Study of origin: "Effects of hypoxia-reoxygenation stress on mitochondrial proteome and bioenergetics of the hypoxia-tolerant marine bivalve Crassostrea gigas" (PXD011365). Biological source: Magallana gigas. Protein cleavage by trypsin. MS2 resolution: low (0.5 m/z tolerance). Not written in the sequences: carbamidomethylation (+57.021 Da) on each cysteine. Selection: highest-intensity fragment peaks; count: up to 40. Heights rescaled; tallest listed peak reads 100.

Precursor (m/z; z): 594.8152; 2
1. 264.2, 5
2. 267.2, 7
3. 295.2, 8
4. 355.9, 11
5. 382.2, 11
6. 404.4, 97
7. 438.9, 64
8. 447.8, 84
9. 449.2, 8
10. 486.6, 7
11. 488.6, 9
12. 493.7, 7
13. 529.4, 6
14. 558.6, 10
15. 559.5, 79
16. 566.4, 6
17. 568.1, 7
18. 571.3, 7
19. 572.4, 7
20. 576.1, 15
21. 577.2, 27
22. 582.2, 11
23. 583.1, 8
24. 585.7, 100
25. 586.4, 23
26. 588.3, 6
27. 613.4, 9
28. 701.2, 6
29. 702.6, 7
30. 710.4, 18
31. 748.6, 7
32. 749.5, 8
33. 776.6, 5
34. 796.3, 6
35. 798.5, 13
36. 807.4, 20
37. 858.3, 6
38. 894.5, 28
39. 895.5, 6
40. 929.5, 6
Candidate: FFSPPPPMIR
Estimated probability: 90%
Monoisotopic mass: 1187.6161 Da; Stretches of unproven order: P6-R10
Identified fragments:
585.7: p-H2O++
404.4: y7++
447.8: y8++
438.9: y8-H2O++
894.5: y8
807.4: y7
710.4: y6
355.9: y6++
382.2: b3
613.4: y5
295.2: b2
267.2: a2
895.5: y8 isotope